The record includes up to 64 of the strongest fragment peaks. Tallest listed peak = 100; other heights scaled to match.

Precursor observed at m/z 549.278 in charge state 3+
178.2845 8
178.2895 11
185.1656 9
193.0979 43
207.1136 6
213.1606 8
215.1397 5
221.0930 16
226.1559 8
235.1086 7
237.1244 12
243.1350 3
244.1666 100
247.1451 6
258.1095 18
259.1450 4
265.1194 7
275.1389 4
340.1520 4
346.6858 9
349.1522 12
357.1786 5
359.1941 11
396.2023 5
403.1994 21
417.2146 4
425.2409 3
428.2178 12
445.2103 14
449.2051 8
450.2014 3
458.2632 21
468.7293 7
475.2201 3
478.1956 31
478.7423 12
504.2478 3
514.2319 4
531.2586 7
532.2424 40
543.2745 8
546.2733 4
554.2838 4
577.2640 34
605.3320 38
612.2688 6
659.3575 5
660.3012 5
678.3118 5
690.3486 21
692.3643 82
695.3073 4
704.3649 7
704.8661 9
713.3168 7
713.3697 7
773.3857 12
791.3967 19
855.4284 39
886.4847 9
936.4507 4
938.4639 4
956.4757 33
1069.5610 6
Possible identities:
#1 GYQEVITYSFVDPK, probability 0.99
PTMs: none
Formula: C77H112N16O24
Monoisotopic mass: 1644.8035 Da
Intensity explained: 78%
Bond coverage: 11 of 13
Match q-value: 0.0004
Protein match: Phenylalanine--tRNA ligase beta subunit (pheT, Q8XE32)
Location: 506-519
Observed mass: 1644.812 Da
Residues whose order the peaks leave open: G1-Y2, P13-K14
Ion assignments: 244.1666 y2, 692.3643 y6, 193.0979 a2, 855.4284 y7, 605.3320 y5, 577.2640 b5, 956.4757 y8, 478.1956 b4, 690.3486 b6, 458.2632 y4, 791.3967 b7, 258.1095 internal QE, 221.0930 b2, 773.3857 b7-H2O, 428.2178 y7++, 349.1522 b3, 478.7423 y8++, 237.1244 internal TY-CO, 359.1941 y3, 704.8661 y12-H2O++ iso1, 185.1656 internal VI-CO, 346.6858 y6++, 213.1606 internal VI, 543.2745 precursor-H2O+++, 449.2051 internal SFVD, 226.1559 y2-H2O, 704.3649 y12-H2O++, 713.3697 y12++, 265.1194 internal TY, 235.1086 internal SF, 247.1451 internal FV, 207.1136 internal SF-CO, 1069.5610 y9, 357.1786 internal QEV, 215.1397 internal IT, 938.4639 y8-H2O, 936.4507 b8-H2O, 450.2014 a4

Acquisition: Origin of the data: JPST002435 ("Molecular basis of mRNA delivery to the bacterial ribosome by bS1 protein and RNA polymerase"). Sampled organism(s): Escherichia coli. Sample details: fraction: peptide SEC fraction 11. Digestion enzyme: trypsin. Instrument: Orbitrap Fusion Lumos, HCD.